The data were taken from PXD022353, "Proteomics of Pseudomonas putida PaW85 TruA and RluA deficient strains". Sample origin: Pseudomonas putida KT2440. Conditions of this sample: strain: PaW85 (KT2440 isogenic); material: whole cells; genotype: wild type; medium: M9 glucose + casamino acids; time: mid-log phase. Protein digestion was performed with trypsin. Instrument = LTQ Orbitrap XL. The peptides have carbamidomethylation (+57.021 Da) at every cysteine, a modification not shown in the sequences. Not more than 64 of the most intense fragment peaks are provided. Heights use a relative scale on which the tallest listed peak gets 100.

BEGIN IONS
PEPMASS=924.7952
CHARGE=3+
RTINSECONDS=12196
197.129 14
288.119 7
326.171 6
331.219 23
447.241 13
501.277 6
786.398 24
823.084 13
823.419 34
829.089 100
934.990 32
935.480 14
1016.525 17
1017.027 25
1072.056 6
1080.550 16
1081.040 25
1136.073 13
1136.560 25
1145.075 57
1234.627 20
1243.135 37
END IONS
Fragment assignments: 331.219 = y2 | 447.241 = y7++ | 934.990 = y16++ | 1016.525 = y17++ | 1080.550 = y18++ | 1145.075 = y19++ | 1243.135 = y21++ | 829.089 = y21+++ | 288.119 = b3 | 1136.073 = y19-H2O++ | 1136.560 = y19-NH3++ | 1234.627 = y21-NH3++ | 197.129 = int(PV) | 326.171 = int(EPV) | 1017.027 = y17++ isotope
Call: TGEPVEQYAELIAYVTDRPGHDRR
Probability correct: 0.90
Modifications: none
Elemental formula: C120H186N36O40
Monoisotopic mass: 2771.3627 Da
Mass error: +0.4 ppm
Intensity explained: 77%
Cleavages seen: 7 of 23
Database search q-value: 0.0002
Protein: dTDP-glucose 4,6-dehydratase (rffG, Q88LZ1)
Taxon: Pseudomonas putida
Observed mass: 2771.364 Da
Residues the ladder does not order: T1-E3, P4-V5, A9-D17, R18-D22